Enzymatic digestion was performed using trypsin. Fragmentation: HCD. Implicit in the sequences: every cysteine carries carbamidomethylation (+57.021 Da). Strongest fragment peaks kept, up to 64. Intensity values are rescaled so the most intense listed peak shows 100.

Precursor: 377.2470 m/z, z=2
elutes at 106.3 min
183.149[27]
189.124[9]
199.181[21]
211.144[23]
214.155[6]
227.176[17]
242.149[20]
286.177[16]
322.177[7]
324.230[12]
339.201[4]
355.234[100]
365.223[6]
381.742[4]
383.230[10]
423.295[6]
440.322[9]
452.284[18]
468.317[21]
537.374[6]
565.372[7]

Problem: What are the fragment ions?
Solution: b3 355.234; internal LP-CO 183.149; internal LP 211.144; b4 468.317; a2 199.181; internal LQ 242.149; internal LQLP 452.284; b2 227.176; y3 286.177; internal LPL 324.230; y2 189.124; a4 440.322; b5 565.372; a5 537.374; internal LQ-CO 214.155; internal QLP 339.201

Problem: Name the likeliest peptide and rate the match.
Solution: LLQLPLG (confidence 85%)